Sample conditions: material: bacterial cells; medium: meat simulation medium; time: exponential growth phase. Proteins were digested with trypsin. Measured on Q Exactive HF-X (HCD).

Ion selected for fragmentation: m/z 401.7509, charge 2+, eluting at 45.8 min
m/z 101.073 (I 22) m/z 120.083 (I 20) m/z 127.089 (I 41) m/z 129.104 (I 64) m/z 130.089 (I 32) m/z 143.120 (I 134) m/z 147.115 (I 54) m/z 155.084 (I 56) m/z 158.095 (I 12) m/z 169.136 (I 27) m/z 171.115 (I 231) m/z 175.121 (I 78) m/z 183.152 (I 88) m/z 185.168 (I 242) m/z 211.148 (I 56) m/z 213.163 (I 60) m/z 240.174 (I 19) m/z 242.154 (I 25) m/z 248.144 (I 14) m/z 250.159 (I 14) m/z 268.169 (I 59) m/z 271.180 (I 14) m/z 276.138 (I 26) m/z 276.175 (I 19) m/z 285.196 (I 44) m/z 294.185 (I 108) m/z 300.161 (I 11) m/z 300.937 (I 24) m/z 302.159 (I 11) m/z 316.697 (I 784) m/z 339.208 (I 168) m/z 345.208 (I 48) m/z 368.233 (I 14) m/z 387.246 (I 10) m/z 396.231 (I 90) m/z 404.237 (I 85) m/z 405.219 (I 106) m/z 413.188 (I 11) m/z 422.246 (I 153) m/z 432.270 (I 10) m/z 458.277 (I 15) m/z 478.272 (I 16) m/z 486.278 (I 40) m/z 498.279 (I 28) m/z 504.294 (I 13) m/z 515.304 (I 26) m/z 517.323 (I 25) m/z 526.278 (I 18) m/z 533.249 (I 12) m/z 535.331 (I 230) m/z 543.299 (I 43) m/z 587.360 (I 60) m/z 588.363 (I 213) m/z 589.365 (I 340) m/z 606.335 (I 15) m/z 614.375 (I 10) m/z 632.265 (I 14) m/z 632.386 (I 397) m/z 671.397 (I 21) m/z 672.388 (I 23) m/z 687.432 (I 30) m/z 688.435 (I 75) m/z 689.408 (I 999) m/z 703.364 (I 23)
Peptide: IGPLQFK
Probability correct: 99%
Chemical formula: C39H63N9O9
Theoretical neutral mass: 801.4749 Da
Error: +15.4 ppm
Intensity explained: 73%
Protein: ATP-dependent zinc metalloprotease FtsH (ftsH, A0A1D2KGM4)
Protein positions: 531-537
Taxon: Brochothrix thermosphacta
Ion assignments: [(147.12, "y1"), (294.19, "y2"), (422.25, "y3"), (535.33, "y4"), (632.39, "y5"), (316.70, "y5 2+"), (689.41, "y6"), (345.21, "y6 2+"), (171.12, "b2"), (268.17, "b3"), (129.10, "y1-H2O"), (130.09, "y1-NH3"), (276.18, "y2-H2O"), (404.24, "y3-H2O"), (405.22, "y3-NH3"), (517.32, "y4-H2O"), (250.16, "b3-H2O"), (143.12, "a2"), (240.17, "a3"), (127.09, "int GP-CO"), (155.08, "int GP"), (183.15, "int PL-CO"), (211.15, "int PL"), (242.15, "int LQ"), (248.14, "int QF-CO"), (276.14, "int QF"), (339.21, "int PLQ"), (396.23, "int GPLQ"), (486.28, "int PLQF"), (101.07, "imm. Q"), (120.08, "imm. F")]